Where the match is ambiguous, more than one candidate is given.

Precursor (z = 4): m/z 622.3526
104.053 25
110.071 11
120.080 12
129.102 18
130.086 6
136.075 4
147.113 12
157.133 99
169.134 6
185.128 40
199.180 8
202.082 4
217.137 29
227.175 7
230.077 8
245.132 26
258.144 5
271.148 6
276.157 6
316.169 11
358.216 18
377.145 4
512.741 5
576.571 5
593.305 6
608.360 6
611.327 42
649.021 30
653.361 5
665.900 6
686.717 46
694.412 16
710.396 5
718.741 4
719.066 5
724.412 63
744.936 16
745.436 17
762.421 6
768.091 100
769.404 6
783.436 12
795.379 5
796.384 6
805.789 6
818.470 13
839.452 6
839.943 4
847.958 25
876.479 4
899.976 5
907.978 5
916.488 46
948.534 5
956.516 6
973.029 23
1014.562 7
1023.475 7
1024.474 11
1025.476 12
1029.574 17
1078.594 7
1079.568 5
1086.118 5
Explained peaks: 147.113 -> y1; 276.157 -> y2; 653.361 -> y10^2+; 783.436 -> y12^2+; 847.958 -> y13^2+; 916.488 -> y14^2+; 611.327 -> y14^3+; 973.029 -> y15^2+; 649.021 -> y15^3+; 1029.574 -> y16^2+; 686.717 -> y16^3+; 1086.118 -> y17^2+; 724.412 -> y17^3+; 768.091 -> y18^3+; 805.789 -> y19^3+; 185.128 -> b2; 316.169 -> b3; 129.102 -> y1-H2O; 130.086 -> y1-NH3; 258.144 -> y2-H2O; 839.452 -> y13-NH3^2+; 907.978 -> y14-NH3^2+; 157.133 -> a2; 199.180 -> LL-CO internal; 217.137 -> LM-CO internal; 227.175 -> LL internal; 245.132 -> LM internal; 358.216 -> LML internal; 104.053 -> imm(M); 110.071 -> imm(H); 120.080 -> imm(F)
Ranked matches:
1) ALMLLLHEFLKKRLNQMMEK [0.99]
Monoisotopic mass: 2485.3735 Da | Precursor mass error: +3.1 ppm | Cleavages seen: 11 of 19 | Protein: Isoprenyl transferase (Amuc_1193, B2URD3) | Position in protein: 76-95

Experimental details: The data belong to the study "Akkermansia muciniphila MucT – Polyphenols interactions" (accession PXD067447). Organism(s): Akkermansia muciniphila ATCC BAA-835. Sample conditions: strain: MucT (ATCC BAA-835); material: cells; medium: basal medium; treatment: vehicle control; time: 21 h. The protease used was trypsin. How were the spectra acquired? On Orbitrap Exploris 480, using HCD.